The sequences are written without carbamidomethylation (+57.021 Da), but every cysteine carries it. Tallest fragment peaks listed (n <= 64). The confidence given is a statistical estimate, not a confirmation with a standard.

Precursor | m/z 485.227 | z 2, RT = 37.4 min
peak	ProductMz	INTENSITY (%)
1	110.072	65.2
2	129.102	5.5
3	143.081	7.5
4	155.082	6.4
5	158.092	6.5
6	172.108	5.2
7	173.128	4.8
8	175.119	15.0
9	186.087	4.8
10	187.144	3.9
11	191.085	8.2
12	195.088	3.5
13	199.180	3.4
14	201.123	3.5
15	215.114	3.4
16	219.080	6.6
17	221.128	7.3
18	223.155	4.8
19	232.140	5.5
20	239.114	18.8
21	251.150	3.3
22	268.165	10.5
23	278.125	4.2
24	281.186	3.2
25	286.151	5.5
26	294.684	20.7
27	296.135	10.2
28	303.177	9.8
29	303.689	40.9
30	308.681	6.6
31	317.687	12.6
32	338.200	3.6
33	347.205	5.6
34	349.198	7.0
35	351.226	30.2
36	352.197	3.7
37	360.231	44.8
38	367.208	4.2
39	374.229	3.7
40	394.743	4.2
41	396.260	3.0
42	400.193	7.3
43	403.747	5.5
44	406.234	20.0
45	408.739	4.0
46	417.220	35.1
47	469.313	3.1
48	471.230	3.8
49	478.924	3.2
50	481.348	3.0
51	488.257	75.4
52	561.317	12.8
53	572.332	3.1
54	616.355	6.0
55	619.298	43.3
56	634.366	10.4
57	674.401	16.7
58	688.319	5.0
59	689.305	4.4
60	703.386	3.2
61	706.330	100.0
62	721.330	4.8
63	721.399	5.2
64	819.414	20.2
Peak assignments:
  175.12 y1 +R
  721.33 y6
  158.09 y1-NH3
  221.13 a2
Assignment: TFAIDCSR
P(correct): 0.85
Also possible: something unlisted (prob. 0.15)
PTMs: only the fixed ones
Elemental formula: C40H64N12O14S
Calculated mass: 968.4386 Da
Bonds covered: 2 of 7
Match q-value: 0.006
Order not fixed by the main ion series: T1-F2, A3-S7
Further peaks fit a co-eluting peptide: HTKPGLLSMANAGR, 3+, precursor 484.93. Ions: y2 232.14, b2 239.11, y3 303.18, b3 367.21, y4 417.22, y5 488.26, y6 619.30, b6 634.37, y7 706.33, y8 819.41

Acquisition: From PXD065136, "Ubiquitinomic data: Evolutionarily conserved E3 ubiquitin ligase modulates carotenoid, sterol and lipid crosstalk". Species sampled: Phaffia rhodozyma. The sample: strain: CBS 6938; material: cells; time: 12 h culture; extract: K-ε-GG ubiquitin remnant peptide enrichment. Proteolysis: trypsin. The fragmentation method was HCD, and the measurements were made on Q Exactive HF-X.